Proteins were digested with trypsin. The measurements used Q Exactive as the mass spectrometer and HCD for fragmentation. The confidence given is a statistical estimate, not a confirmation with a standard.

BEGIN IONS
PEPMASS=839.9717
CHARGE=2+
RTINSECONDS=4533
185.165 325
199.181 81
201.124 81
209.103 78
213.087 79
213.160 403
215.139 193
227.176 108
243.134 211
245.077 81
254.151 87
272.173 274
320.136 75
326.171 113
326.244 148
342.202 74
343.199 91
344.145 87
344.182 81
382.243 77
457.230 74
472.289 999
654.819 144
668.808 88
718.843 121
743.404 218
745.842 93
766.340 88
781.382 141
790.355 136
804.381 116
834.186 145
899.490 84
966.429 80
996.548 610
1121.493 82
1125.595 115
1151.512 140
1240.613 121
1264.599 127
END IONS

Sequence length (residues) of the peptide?
Residue count: 16.

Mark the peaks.
472.289 = y4, 743.404 = y7, 899.490 = y9, 996.548 = y10, 1125.595 = y11, 1240.613 = y12, 213.160 = b2, 326.244 = b3, 185.165 = a2, 199.181 = LL-CO internal, 201.124 = IS internal, 213.087 = DP internal, 227.176 = LL internal, 245.077 = DE internal, 254.151 = PGV internal, 326.171 = DPI internal, 342.202 = LLD internal

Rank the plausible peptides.
VLLLDEPGVGVDPISR [0.99]

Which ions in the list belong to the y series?
y4, y7, y9, y10, y11 and y12.

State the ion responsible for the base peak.
The identity of the m/z 472.289 peak is y4: the last 4 residues (PISR), charge 1+.